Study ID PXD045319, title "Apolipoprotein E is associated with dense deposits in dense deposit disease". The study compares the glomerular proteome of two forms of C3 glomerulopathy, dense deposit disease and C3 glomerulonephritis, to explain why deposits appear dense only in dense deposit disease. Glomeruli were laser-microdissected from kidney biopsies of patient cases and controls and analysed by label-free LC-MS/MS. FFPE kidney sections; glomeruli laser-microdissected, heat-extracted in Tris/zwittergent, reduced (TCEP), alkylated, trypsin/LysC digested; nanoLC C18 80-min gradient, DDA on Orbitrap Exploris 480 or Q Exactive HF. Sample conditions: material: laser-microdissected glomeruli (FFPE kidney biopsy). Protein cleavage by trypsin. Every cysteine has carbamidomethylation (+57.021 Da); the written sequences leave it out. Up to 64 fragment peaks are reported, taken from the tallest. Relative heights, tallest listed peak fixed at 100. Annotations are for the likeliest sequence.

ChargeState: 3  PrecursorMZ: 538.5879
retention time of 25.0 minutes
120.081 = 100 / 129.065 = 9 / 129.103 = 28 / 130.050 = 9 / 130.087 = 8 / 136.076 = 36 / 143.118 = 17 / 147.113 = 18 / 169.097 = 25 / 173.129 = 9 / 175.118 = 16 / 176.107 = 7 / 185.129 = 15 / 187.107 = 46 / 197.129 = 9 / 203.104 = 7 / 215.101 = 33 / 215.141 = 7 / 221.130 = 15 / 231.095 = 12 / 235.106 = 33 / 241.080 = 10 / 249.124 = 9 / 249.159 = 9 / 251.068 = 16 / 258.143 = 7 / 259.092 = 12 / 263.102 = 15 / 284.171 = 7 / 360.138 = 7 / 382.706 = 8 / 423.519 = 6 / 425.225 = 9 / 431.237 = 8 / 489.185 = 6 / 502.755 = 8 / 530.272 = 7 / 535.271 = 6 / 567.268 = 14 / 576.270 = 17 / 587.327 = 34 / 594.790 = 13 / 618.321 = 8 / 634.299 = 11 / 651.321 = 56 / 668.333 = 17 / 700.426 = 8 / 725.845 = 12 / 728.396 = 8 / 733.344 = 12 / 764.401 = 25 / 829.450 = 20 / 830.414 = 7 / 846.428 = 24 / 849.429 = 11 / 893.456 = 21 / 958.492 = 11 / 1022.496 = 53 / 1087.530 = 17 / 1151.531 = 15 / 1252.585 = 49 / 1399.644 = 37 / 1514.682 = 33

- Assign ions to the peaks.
  120.081 F immonium, 129.103 y1-H2O, 130.087 y1-NH3, 147.113 y1, 187.107 a2, 203.104 internal-TE-CO, 215.101 b2, 221.130 internal-FT-CO, 231.095 internal-TE, 235.106 internal-DF-CO, 241.080 internal-EE-H2O, 249.124 internal-FT, 259.092 internal-EE, 263.102 internal-DF, 360.138 internal-TEE, 382.706 y6++, 489.185 internal-TEEE, 567.268 y9-H2O++, 576.270 y9++, 587.327 y5-CH4SO, 634.299 y5-NH3, 651.321 y5, 764.401 y6, 829.450 y7-CH4SO, 893.456 y7, 958.492 y8-CH4SO, 1022.496 y8, 1087.530 y9-CH4SO, 1151.531 y9, 1252.585 y10, 1399.644 y11, 1514.682 y12

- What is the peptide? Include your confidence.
  VDFTEEEISNM[Oxidation]RK, 99%